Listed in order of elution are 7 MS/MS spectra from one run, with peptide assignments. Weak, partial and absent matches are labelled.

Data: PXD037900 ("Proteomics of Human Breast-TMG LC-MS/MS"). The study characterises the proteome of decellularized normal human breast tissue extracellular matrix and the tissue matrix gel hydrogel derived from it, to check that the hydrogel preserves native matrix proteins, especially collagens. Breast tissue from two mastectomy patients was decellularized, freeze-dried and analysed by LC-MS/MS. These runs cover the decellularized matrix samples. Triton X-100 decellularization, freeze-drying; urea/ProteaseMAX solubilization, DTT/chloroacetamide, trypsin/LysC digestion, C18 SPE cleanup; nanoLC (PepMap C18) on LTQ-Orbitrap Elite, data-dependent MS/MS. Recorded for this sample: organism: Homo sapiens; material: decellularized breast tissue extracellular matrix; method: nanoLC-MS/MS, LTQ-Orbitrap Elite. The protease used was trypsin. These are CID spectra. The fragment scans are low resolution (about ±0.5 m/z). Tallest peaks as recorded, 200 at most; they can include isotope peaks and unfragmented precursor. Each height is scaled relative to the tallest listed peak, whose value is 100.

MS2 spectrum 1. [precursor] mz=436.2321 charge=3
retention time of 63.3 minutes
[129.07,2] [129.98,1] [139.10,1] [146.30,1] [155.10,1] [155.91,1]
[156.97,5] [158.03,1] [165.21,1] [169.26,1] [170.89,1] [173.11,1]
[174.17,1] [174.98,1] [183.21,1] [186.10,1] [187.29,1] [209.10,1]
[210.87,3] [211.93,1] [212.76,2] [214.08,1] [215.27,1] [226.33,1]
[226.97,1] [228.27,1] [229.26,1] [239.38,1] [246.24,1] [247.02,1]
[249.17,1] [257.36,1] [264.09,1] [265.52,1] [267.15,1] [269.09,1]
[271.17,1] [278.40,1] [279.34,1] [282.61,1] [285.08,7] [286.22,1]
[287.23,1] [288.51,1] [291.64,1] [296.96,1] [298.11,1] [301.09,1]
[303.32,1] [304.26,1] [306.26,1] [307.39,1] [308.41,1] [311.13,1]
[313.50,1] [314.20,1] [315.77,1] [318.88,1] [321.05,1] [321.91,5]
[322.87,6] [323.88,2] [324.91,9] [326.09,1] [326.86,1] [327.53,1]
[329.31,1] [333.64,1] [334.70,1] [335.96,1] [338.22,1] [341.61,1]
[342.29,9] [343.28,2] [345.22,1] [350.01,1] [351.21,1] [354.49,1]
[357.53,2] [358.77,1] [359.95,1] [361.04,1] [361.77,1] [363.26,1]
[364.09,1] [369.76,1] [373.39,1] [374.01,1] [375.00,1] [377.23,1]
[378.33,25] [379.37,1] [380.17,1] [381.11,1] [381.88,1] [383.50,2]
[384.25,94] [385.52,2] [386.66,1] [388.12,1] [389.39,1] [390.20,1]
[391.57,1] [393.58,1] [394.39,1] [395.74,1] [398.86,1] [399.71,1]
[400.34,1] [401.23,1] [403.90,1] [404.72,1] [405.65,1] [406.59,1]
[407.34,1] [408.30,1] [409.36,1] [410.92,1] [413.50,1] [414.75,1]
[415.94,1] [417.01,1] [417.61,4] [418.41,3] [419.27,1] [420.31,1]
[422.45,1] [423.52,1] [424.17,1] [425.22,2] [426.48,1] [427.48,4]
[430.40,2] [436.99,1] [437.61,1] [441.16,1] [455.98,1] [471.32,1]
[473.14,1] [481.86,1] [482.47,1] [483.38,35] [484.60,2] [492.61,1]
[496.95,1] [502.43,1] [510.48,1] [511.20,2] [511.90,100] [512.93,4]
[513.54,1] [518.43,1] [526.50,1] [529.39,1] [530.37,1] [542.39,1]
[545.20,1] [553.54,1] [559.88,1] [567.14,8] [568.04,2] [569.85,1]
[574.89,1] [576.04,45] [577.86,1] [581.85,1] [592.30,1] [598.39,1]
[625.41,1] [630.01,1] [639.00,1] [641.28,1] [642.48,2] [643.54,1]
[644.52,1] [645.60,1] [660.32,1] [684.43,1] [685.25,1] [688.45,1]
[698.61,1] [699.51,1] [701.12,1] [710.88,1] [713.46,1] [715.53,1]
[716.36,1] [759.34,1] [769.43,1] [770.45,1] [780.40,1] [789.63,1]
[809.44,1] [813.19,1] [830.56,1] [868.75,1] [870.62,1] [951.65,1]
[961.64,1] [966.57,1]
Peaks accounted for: -
Sequences that fit: no reliable match

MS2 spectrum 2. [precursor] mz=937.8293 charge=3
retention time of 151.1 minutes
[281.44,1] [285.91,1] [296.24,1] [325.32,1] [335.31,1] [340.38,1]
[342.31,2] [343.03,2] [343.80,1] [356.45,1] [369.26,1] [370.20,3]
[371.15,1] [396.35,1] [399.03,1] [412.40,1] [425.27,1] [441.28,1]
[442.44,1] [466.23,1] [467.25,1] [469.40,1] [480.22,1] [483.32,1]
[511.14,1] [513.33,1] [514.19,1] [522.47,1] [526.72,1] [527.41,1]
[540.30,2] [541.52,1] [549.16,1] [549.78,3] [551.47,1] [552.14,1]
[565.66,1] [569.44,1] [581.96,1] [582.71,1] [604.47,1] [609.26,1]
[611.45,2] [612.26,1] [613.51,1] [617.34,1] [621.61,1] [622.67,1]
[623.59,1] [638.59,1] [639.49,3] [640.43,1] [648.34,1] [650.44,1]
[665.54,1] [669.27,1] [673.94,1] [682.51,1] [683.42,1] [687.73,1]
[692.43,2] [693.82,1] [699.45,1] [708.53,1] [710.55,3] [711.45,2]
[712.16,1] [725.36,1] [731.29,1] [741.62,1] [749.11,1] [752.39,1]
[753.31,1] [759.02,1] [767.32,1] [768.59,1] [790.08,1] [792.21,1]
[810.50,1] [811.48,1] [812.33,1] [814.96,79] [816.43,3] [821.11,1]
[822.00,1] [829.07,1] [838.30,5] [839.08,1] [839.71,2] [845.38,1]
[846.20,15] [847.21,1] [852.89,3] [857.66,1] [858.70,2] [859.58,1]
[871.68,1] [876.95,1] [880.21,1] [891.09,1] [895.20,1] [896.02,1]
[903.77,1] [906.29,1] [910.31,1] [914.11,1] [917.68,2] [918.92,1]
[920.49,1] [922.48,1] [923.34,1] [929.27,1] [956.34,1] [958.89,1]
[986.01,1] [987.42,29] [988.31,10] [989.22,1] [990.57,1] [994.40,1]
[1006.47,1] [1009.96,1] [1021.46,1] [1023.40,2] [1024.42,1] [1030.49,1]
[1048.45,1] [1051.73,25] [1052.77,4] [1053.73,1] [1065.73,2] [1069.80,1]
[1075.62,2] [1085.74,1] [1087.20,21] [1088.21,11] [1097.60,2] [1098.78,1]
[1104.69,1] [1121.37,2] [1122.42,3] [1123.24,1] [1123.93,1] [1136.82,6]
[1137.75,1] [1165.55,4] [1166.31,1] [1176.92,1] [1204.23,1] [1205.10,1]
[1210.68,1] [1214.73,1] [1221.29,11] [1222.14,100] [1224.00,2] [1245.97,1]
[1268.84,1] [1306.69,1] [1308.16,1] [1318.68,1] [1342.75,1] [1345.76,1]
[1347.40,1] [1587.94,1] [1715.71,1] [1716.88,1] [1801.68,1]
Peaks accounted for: y(13)++ at 549.78, y(19)++ at 846.20, y(22)++ at 987.42, y(23)++ at 1023.40, y(24)++ at 1051.73, y(25)++ at 1087.20, y(26)++ at 1136.82, y(27)++ at 1165.55, y(28)++ at 1222.14, y(28)+++ at 814.96, y(29)+++ at 852.89, b(5)+ at 370.20, b(8)+ at 639.49, b(9)+ at 710.55, b(11)+ at 838.30, b(5)+ isotope at 371.15, b(8)+ isotope at 640.43, b(9)+ isotope at 711.45
Sequences that fit: {"GAAGLP[Oxidation]GVAGAP[Oxidation]GLP[Oxidation]GPRGIP[Oxidation]GPVGAAGATGAR": "less likely"}

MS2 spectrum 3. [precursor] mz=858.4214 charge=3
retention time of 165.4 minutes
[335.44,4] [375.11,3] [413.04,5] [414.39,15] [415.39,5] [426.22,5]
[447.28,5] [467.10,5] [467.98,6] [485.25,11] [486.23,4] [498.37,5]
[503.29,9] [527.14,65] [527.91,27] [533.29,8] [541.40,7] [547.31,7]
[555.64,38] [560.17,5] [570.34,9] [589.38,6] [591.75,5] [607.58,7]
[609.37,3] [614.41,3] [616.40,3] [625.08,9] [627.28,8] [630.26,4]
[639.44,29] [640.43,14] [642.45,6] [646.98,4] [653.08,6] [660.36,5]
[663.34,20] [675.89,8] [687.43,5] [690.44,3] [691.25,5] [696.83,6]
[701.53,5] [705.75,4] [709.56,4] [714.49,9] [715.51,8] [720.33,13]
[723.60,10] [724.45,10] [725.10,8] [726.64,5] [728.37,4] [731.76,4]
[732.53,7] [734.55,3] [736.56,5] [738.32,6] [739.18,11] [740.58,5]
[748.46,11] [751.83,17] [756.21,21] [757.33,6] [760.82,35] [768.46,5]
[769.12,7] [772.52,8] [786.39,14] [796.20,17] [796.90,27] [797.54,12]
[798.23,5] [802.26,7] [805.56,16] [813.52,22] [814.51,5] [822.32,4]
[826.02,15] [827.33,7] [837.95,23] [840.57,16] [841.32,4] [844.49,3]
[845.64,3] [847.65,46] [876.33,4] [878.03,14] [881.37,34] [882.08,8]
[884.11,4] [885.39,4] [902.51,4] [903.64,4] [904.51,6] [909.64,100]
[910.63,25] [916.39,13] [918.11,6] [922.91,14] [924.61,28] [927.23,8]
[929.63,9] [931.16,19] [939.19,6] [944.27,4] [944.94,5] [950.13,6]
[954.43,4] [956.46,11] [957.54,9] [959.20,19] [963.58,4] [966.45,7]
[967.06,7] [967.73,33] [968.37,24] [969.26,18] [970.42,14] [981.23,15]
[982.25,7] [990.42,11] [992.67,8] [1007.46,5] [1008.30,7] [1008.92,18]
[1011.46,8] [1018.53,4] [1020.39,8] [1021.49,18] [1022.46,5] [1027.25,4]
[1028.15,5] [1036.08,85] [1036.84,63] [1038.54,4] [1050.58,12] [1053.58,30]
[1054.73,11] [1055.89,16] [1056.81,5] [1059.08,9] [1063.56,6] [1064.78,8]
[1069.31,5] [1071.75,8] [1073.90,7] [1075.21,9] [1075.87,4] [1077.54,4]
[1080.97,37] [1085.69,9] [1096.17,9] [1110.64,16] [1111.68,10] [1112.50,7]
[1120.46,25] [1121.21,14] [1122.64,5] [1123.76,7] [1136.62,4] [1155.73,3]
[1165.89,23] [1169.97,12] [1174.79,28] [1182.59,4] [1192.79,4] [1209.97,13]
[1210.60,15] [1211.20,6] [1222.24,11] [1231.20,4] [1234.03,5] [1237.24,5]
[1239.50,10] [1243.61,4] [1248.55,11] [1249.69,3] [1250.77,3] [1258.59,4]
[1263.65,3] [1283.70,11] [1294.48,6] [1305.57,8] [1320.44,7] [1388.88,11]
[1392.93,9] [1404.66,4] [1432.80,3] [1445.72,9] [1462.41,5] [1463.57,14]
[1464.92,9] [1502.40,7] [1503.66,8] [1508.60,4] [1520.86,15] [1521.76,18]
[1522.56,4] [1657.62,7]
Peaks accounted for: y(4)+ at 414.39, y(5)+ at 485.25, y(7)+ at 639.44, y(8)+ at 786.39, y(10)+ at 956.46, y(11)+ at 1053.58, y(12)+ at 1110.64, y(15)++ at 663.34, y(16)++ at 720.33, y(18)++ at 796.90, y(20)++ at 881.37, y(21)++ at 909.64, y(24)++ at 1036.08, y(25)++ at 1085.69, b(6)+ at 503.29, b(10)+ at 813.52, b(13)+ at 1038.54, b(15)+ at 1248.55, b(15)++ at 625.08, b(17)+ at 1392.93, b(19)+ at 1520.86, b(19)++ at 760.82, b(23)++ at 967.73, b(26)++ at 1080.97, b(28)++ at 1165.89, b(18)-H2O++ at 723.60, y(22)++ or b(23)-H2O++ at 959.20, y(4)+ isotope at 415.39, y(5)+ isotope at 486.23, y(7)+ isotope at 640.43, b(10)+ isotope at 814.51, y(11)+ isotope at 1054.73, y(12)+ isotope at 1111.68, b(15)+ isotope at 1249.69, b(19)+ isotope at 1521.76
Sequences that fit: {"GSDGSVGPVGPAGPIGSAGPP[Oxidation]GFPGAP[Oxidation]GPK": "more likely than not", "GSDGSVGPVGPAGPIGSAGPP[Oxidation]GFP[Oxidation]GAPGPK": "less likely"}

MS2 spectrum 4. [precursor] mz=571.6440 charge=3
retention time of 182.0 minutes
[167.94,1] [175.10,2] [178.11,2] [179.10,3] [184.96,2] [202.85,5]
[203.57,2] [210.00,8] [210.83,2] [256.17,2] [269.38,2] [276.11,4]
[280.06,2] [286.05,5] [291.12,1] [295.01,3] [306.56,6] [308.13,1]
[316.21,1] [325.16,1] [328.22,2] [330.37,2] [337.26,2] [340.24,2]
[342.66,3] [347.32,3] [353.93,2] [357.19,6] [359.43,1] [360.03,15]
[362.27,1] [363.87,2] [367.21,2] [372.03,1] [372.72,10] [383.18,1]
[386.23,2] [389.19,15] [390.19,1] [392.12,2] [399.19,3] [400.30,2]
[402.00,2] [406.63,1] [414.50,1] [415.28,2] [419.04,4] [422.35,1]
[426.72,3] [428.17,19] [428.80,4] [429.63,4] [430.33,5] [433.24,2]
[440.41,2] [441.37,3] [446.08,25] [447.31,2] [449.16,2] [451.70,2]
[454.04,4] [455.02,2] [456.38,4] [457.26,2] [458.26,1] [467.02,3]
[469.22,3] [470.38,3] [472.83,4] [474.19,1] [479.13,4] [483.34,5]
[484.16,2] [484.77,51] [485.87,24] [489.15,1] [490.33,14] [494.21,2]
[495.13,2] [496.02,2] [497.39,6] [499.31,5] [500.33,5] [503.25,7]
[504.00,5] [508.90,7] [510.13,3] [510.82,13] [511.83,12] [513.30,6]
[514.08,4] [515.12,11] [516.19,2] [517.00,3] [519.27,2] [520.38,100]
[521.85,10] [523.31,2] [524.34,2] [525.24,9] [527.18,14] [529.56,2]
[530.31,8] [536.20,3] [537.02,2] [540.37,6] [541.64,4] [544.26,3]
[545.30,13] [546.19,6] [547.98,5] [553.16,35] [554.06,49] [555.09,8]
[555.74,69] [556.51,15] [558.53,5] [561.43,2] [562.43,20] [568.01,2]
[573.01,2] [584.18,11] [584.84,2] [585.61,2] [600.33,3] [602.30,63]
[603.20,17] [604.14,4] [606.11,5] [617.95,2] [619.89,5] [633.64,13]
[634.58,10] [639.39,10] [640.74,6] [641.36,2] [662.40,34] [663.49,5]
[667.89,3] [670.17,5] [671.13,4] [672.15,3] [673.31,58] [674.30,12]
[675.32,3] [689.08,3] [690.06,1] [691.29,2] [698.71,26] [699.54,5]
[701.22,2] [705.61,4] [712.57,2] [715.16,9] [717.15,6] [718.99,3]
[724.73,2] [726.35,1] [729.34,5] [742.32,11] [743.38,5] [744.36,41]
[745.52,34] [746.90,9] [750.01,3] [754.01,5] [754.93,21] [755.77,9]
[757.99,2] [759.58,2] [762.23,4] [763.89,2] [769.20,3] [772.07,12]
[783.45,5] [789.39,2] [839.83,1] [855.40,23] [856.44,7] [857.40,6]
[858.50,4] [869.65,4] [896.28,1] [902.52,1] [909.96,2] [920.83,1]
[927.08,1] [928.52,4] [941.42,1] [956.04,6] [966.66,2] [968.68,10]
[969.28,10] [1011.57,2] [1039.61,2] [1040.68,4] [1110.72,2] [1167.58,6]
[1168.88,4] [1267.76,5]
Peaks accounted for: y(2)+ at 276.11, y(3)+ at 389.19, y(4)+ at 446.08, y(5)+ at 545.30, y(6)+ at 602.30, y(7)+ at 673.31, y(8)+ at 744.36, y(8)++ at 372.72, b(8)+ at 742.32, b(9)+ at 855.40, b(10)++ at 484.77, b(11)++ at 520.38, b(12)++ at 555.74, b(13)+ at 1167.58, b(13)++ at 584.18, b(14)++ at 633.64, b(15)++ at 662.40, y(5)-H2O+ at 527.18, b(9)++ or y(4)-H2O+ at 428.17, y(3)+ isotope at 390.19, y(5)+ isotope at 546.19, y(6)+ isotope at 603.20, y(7)+ isotope at 674.30, b(8)+ isotope at 743.38, b(9)+ isotope at 856.44
Sequences that fit: {"LGQDGEAALLAAGVGLEK picked at isotope +1": "almost certain"}
Cleavages seen: 9 of 17; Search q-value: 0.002; Stretches of unproven order: L1-A8, E17-K18

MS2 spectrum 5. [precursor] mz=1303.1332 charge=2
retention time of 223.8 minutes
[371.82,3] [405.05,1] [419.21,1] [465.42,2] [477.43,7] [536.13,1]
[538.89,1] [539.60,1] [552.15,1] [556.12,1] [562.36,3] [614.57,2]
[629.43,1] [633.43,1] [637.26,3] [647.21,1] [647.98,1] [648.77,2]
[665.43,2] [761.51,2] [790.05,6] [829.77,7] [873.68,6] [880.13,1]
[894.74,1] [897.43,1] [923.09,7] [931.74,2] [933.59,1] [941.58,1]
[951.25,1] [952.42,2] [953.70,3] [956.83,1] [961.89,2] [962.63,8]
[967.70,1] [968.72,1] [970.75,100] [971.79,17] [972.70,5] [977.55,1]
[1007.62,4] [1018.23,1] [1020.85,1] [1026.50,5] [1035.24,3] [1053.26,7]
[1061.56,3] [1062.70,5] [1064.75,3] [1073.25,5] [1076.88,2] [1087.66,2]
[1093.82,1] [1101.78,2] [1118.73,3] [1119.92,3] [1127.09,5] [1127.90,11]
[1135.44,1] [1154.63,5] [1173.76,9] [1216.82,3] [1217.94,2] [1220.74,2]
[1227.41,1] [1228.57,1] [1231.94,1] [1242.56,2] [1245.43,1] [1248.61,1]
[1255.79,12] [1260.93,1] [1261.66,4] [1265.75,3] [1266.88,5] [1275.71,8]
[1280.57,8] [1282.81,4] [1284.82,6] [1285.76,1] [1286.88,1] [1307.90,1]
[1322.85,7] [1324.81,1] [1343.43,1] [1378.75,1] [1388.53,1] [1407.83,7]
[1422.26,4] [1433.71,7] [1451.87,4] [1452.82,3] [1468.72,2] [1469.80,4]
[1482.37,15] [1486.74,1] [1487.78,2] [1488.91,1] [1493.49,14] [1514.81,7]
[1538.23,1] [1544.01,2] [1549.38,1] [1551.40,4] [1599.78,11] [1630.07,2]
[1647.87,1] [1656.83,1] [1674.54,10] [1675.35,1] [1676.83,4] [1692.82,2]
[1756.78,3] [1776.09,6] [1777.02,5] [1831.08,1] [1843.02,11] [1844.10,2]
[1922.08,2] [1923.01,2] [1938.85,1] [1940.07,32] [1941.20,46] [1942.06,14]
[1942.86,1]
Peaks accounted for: y(6)+ at 562.36, y(11)+ at 1061.56, y(12)+ at 1118.73, y(13)+ at 1265.75, y(14)+ at 1322.85, y(15)+ at 1451.87, y(17)++ at 873.68, y(18)+ at 1843.02, y(19)+ at 1940.07, y(19)++ at 970.75, y(20)++ at 1035.24, b(11)+ at 1282.81, b(16)+ at 1776.09, y(15)-H2O+ at 1433.71, a(6)+ at 637.26, y(15)+ isotope at 1452.82, b(16)+ isotope at 1777.02, y(18)+ isotope at 1844.10, y(19)+ isotope at 1941.20
Sequences that fit: {"STYIAEPPFFEGFGMTPAVASASVK picked at isotope +1": "almost certain"}
Cleavages seen: 11 of 24; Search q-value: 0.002; Stretches of unproven order: S1-A5, M15-T16, P17-V19, A20-K25

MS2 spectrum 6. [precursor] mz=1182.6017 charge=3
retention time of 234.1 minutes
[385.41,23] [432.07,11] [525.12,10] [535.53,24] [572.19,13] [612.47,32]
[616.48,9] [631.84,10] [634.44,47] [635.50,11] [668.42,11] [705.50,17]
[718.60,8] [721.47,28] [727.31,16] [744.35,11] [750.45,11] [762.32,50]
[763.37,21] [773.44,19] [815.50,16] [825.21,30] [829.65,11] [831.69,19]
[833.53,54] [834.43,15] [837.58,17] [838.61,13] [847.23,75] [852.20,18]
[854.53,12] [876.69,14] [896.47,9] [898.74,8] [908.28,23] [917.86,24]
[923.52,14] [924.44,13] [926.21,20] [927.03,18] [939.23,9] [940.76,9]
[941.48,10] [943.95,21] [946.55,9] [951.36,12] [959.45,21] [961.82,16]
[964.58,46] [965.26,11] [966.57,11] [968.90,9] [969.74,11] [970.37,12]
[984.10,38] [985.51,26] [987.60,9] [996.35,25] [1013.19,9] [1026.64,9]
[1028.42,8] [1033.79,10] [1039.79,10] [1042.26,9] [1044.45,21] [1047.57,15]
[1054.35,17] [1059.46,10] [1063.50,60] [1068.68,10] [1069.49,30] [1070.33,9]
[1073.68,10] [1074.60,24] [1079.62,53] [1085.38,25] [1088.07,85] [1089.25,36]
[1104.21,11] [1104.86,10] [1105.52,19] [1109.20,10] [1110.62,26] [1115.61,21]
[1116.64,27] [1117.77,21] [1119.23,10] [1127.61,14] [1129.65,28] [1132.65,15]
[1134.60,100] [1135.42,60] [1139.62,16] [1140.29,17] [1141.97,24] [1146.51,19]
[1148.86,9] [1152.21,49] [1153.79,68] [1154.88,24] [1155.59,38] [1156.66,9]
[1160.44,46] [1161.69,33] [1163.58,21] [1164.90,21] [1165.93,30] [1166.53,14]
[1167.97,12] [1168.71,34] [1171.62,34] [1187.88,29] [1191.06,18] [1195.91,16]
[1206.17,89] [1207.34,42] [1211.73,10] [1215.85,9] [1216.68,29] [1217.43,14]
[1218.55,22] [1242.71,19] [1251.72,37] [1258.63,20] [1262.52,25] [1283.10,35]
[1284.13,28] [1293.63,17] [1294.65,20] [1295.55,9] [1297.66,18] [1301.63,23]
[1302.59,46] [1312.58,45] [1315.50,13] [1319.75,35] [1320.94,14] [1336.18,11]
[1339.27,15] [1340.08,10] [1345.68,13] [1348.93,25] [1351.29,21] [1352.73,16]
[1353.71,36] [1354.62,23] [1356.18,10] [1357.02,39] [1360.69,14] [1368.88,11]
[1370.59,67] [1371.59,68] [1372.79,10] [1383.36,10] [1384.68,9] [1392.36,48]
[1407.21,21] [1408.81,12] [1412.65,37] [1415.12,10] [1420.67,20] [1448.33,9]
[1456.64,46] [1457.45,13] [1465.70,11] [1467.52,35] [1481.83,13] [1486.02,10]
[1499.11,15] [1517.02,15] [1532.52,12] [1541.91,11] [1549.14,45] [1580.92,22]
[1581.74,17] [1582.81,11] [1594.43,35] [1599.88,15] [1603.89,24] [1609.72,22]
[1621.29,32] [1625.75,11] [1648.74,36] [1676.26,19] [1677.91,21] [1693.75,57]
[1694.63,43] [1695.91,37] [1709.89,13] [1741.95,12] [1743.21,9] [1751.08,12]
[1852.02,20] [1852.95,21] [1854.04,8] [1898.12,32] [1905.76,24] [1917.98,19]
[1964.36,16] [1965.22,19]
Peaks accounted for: y(6)+ at 634.44, y(7)+ at 705.50, y(8)+ at 762.32, y(9)+ at 833.53, y(10)+ at 964.58, y(12)+ at 1134.60, y(14)+ at 1319.75, y(15)+ at 1420.67, y(19)+ at 1852.02, y(21)++ at 1039.79, y(22)++ at 1088.07, y(23)++ at 1152.21, y(25)++ at 1251.72, y(26)++ at 1302.59, y(30)++ at 1517.02, b(7)+ at 612.47, b(8)+ at 727.31, b(13)+ at 1242.71, b(14)+ at 1370.59, b(17)+ at 1693.75, b(19)+ at 1898.12, b(21)++ at 1063.50, b(24)++ at 1206.17, b(27)++ at 1357.02, b(28)++ at 1392.36, b(30)++ at 1456.64, b(33)++ at 1621.29, y(29)++ or b(15)+ at 1467.52, y(32)++ or b(16)+ at 1580.92, y(6)+ isotope at 635.50, y(8)+ isotope at 763.37, y(9)+ isotope at 834.43, y(12)+ isotope at 1135.42, y(14)+ isotope at 1320.94, b(14)+ isotope at 1371.59, b(17)+ isotope at 1694.63, y(19)+ isotope at 1852.95
Sequences that fit: {"IGVN[Deamidated]GAVDTNTAQQPIIGFNLTNAGLMAGASIEGTK picked at isotope +1": "more likely than not", "IGVN[Deamidated]GAVDTN[Deamidated]TAQQPIIGFNLTNAGLMAGASIEGTK": "less likely", "IGVN[Deamidated]GAVDTNTAQQ[Deamidated]PIIGFNLTNAGLMAGASIEGTK": "less likely"}

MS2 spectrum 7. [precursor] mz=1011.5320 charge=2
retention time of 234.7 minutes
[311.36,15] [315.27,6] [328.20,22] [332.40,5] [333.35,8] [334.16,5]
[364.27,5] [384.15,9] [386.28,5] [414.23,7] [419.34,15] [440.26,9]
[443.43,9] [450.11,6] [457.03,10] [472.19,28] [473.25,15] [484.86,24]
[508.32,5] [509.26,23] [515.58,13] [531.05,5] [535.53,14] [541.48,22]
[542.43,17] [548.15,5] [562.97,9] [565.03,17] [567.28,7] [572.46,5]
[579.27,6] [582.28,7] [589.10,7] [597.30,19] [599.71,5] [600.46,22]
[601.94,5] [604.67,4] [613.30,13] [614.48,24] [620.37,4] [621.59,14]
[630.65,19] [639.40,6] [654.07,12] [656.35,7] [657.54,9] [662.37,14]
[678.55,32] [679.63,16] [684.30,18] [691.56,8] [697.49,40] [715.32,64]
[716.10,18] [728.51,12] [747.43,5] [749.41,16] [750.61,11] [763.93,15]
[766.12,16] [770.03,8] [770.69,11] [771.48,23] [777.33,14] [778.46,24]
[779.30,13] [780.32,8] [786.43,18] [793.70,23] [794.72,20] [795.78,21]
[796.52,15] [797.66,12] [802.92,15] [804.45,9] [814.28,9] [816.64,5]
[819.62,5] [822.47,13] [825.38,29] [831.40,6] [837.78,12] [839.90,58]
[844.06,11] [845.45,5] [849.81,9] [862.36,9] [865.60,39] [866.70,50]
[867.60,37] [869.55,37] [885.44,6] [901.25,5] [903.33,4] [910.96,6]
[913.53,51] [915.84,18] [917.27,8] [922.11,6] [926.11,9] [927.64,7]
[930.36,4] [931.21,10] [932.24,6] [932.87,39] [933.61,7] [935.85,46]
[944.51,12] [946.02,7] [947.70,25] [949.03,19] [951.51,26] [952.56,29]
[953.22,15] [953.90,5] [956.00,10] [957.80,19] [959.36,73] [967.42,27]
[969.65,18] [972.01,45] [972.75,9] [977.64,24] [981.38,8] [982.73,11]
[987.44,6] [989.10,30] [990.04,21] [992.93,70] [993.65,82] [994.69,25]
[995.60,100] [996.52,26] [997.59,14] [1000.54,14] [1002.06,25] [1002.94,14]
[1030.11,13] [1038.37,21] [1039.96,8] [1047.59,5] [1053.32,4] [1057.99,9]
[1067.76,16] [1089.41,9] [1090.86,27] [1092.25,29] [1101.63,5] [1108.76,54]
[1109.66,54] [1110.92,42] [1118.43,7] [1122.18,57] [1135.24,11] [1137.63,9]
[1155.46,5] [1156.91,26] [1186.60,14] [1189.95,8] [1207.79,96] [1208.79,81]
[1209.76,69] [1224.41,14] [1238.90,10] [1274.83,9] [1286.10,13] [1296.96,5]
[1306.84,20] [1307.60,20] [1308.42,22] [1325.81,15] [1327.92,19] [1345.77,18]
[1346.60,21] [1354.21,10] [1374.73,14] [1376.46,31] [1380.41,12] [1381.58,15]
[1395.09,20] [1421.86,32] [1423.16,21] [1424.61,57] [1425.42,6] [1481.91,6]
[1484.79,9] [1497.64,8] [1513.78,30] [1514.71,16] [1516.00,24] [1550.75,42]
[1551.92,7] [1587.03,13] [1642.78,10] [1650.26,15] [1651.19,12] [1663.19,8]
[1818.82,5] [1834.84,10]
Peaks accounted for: y(4)+ at 508.32, y(5)+ at 621.59, y(6)+ at 678.55, y(8)+ at 866.70, y(9)+ at 995.60, y(10)+ at 1108.76, y(11)+ at 1207.79, y(12)+ at 1306.84, y(12)++ at 654.07, y(13)+ at 1421.86, b(4)+ at 472.19, b(6)+ at 600.46, b(7)+ at 715.32, b(9)+ at 913.53, b(15)+ at 1513.78, y(9)-H2O+ at 977.64, b(6)-H2O+ at 582.28, b(8)-H2O+ at 796.52, b(11)-H2O+ at 1137.63, b(13)-H2O+ at 1325.81, a(6)+ at 572.46, a(8)+ at 786.43, precursor-H2O++ at 1002.06, y(6)+ isotope at 679.63, y(9)+ isotope at 996.52, y(11)+ isotope at 1208.79, b(15)+ isotope at 1514.71
Sequences that fit: {"WGEVGADVVIESTGIFLTK picked at isotope +1": "almost certain"}
Cleavages seen: 10 of 18; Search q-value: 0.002; Stretches of unproven order: W1-V4, G5-A6, S12-T13, F16-K19